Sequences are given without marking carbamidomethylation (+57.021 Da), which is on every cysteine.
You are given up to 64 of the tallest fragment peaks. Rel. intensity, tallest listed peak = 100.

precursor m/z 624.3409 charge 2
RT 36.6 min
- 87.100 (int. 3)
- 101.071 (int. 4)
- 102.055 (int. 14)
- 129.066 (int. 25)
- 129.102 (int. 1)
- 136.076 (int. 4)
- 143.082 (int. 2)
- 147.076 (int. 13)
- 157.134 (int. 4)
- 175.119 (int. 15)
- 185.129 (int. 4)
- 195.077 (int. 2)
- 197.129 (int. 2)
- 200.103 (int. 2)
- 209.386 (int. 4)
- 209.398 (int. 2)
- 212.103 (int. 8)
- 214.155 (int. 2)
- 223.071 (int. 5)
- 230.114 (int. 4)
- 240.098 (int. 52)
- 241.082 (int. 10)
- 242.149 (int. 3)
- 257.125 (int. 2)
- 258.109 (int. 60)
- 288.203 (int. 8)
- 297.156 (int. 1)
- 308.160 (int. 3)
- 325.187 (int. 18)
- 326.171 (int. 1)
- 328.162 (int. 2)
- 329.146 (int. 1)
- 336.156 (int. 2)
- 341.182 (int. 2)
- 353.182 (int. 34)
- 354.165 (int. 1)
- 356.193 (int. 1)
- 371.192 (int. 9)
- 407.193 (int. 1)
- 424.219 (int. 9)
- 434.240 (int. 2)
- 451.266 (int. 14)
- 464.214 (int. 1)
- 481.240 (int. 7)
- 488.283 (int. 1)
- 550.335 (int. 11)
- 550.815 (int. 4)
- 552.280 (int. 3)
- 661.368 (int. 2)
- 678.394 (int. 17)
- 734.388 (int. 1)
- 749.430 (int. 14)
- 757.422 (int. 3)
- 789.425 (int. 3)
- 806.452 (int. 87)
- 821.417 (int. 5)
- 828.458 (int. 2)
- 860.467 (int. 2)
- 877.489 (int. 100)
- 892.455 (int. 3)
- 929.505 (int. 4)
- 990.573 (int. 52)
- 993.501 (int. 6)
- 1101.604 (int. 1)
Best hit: EQIAGAQVYLR, 0.99
Molecular formula: C55H90N16O17; Cleavages seen: 9 of 10; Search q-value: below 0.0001; Organism: Cupriavidus necator; Observed mass: 1246.667 Da
Peak annotations:
  101.071 imm. Q
  102.055 a1
  129.066 internal AG
  136.076 imm. Y
  157.134 internal IA-28
  175.119 y1
  185.129 internal IA
  200.103 internal AQ
  214.155 internal QI-28
  230.114 a2
  240.098 b2-18
  241.082 b2-17
  242.149 internal QI
  257.125 internal GAQ
  258.109 b2
  288.203 y2
  328.162 internal AGAQ
  353.182 b3-18
  354.165 b3-17
  356.193 internal GAQV
  371.192 b3
  424.219 b4-18
  434.240 y3-17
  451.266 y3
  481.240 b5-18
  550.335 y4
  552.280 b6-18
  661.368 y5-17
  678.394 y5
  749.430 y6
  789.425 y7-17
  806.452 y7
  860.467 y8-17
  877.489 y8
  990.573 y9
  1101.604 y10-17

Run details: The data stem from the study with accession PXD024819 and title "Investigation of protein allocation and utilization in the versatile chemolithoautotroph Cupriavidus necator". Biological source: Cupriavidus necator H16. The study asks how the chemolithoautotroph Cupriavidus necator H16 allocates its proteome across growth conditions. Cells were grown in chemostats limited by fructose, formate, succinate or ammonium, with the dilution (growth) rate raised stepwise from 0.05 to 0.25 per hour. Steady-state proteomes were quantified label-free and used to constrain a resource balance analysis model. Experimental condition: strain: H16 (DSM 428); genome: GCA_000009285.2; material: whole cells; setting: chemostat steady state; medium: minimal medium, ammonium limitation (fructose carbon source); dilution rate: 0.20 per hour. Digested with trypsin. MS2 spectra: HCD, acquired on Q Exactive HF.